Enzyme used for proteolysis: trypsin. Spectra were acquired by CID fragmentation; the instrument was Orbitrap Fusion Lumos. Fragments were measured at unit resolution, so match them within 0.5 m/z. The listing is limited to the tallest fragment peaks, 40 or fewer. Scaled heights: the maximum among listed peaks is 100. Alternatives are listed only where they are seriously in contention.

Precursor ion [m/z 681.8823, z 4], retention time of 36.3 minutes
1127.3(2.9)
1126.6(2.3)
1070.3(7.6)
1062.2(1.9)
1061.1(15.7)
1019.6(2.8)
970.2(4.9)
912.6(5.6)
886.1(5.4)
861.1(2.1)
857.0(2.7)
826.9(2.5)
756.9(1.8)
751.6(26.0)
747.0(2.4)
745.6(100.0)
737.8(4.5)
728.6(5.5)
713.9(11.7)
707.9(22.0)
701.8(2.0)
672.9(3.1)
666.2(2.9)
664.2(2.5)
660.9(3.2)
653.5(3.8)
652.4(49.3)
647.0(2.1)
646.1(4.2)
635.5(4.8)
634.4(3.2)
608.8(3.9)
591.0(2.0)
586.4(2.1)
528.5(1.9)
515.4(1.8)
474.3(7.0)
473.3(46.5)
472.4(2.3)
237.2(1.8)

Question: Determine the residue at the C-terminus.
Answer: Lysine [K].

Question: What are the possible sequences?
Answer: (+229.16)-FSM(+15.99)PGFK(+229.16)GEGPDVDVTLPK(+229.16)
Certainty: 98%

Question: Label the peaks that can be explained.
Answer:
473.3  y2
474.3  y2 isotope
586.4  y3
970.2  b14++
1019.6  b15++
1061.1  b16-H2O++
1070.3  b16++
1126.6  b17++

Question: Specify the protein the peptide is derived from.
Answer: Neuroblast differentiation-associated protein AHNAK (AHNAK, Q09666), residues 4324 to 4342.

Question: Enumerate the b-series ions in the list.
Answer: b14, b15, b16 and b17.